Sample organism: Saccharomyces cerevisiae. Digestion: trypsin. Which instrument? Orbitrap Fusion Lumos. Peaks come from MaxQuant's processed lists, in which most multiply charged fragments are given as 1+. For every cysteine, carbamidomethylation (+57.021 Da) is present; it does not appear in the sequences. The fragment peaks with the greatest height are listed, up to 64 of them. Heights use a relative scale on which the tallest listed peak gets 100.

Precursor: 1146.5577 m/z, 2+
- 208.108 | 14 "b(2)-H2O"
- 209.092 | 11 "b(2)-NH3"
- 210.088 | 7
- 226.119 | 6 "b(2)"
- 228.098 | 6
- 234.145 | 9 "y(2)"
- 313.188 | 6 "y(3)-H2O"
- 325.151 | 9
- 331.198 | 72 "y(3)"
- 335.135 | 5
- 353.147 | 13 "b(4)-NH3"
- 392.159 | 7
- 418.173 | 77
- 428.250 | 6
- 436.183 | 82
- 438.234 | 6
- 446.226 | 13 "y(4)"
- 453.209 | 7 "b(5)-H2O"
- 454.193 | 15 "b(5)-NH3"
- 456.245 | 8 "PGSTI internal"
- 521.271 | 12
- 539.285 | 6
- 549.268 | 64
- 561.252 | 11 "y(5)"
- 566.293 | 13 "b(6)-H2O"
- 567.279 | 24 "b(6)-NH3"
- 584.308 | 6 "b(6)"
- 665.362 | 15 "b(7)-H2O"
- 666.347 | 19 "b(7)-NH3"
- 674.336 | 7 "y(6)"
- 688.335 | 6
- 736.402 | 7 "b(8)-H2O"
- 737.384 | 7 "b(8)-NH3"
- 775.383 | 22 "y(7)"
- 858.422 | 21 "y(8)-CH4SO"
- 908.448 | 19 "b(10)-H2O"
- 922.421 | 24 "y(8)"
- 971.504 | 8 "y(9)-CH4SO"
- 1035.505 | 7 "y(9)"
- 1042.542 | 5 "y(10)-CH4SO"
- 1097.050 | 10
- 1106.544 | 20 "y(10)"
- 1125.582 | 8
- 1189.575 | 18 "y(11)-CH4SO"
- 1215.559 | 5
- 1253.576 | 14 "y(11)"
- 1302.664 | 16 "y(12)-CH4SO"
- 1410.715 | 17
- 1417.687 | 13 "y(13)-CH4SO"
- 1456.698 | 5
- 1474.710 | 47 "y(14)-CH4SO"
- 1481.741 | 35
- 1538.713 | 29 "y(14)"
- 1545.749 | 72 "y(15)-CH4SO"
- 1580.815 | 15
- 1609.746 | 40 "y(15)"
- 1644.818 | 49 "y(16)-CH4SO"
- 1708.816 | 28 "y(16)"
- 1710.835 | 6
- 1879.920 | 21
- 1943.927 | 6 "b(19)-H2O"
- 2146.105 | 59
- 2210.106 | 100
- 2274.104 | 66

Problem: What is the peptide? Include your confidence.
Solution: QPGSTIVAGDIM(+15.99)AIM(+15.99)TLDDPSK
ID confidence: high, 99%

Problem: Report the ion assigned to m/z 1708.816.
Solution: It is y(16) at m/z 1708.816: the last 16 residues (VAGDIMAIMTLDDPSK), charge 1+.